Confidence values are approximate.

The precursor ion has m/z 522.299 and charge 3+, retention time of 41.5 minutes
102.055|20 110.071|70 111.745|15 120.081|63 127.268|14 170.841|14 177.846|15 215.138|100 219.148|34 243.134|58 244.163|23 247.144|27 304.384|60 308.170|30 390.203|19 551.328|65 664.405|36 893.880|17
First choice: LEFVINNAIGIHPK (confidence 90%)
PTMs: none
Monoisotopic mass: 1563.8773 Da
Matched intensity: 80%
Cleavages seen: 5 of 13
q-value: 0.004
Residues whose order the peaks leave open: L1-E2, V4-A8, G10-H12, P13-K14
Explained peaks:
- y(2), 244.163
- y(5), 551.328
- y(6), 664.405
- b(2), 243.134
- b(3), 390.203
- a(2), 215.138
- int. FV-CO, 219.148
- int. FV, 247.144
- int. GIH, 308.170
- immonium E, 102.055
- immonium H, 110.071
- immonium F, 120.081

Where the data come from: The sample derives from Prorocentrum donghaiense. The sample: material: cells (field phytoplankton); setting: coastal sea, dinoflagellate bloom area; extract: tryptic peptides, high-pH reversed-phase fraction. Digest: trypsin. Spectra from Q Exactive HF, fragmentation method HCD.